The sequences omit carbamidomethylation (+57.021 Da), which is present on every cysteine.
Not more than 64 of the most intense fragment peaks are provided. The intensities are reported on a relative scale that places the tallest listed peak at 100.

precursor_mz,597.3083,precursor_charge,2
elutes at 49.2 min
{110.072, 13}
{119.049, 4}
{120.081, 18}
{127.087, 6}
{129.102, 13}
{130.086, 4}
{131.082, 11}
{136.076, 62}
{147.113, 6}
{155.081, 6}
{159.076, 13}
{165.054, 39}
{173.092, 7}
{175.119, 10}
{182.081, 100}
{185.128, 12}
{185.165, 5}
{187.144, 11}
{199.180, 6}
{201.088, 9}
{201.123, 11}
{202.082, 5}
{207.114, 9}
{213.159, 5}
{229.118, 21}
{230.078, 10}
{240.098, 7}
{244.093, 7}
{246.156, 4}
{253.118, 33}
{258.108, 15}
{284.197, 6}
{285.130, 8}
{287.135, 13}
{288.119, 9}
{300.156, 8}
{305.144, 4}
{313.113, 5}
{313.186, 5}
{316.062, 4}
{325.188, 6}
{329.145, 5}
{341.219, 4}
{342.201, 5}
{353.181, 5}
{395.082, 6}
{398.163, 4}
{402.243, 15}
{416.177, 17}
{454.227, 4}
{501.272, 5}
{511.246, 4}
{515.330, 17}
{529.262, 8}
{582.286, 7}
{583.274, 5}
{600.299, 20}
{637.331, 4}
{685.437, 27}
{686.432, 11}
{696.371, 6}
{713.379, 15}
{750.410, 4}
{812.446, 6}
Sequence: SAEQIALVEAY [almost certain]
PTMs: none | Molecular formula: C53H84N12O19 | Mass error: +3.7 ppm | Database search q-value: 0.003 | Peptide ends: one end was not made by the enzyme | Order not fixed by the main ion series: S1-A2
Labelled peaks:
{110.072, 13} none
{119.049, 4} none
{120.081, 18} none
{127.087, 6} none
{129.102, 13} none
{130.086, 4} none
{131.082, 11} a2
{136.076, 62} imm. Y
{147.113, 6} none
{155.081, 6} none
{159.076, 13} b2
{165.054, 39} none
{173.092, 7} int(AE-CO)
{175.119, 10} none
{182.081, 100} y1
{185.128, 12} int(IA)
{185.165, 5} int(LV-CO)
{187.144, 11} none
{199.180, 6} none
{201.088, 9} int(AE)
{201.123, 11} int(VE-CO)
{202.082, 5} none
{207.114, 9} none
{213.159, 5} int(LV)
{229.118, 21} int(VE)
{230.078, 10} none
{240.098, 7} int(EQ-H2O)
{244.093, 7} none
{246.156, 4} none
{253.118, 33} y2
{258.108, 15} int(EQ)
{284.197, 6} int(ALV)
{285.130, 8} none
{287.135, 13} none
{288.119, 9} b3
{300.156, 8} int(VEA)
{305.144, 4} none
{313.113, 5} none
{313.186, 5} int(QIA)
{316.062, 4} none
{325.188, 6} none
{329.145, 5} int(AEQ)
{341.219, 4} none
{342.201, 5} int(LVE)
{353.181, 5} none
{395.082, 6} none
{398.163, 4} b4-H2O
{402.243, 15} none
{416.177, 17} b4
{454.227, 4} none
{501.272, 5} none
{511.246, 4} b5-H2O
{515.330, 17} none
{529.262, 8} b5
{582.286, 7} b6-H2O
{583.274, 5} b6-NH3
{600.299, 20} b6
{637.331, 4} none
{685.437, 27} none
{686.432, 11} none
{696.371, 6} none
{713.379, 15} b7
{750.410, 4} none
{812.446, 6} b8

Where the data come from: The protease here was trypsin. Tandem mass spectra were obtained on Q Exactive by means of HCD fragmentation.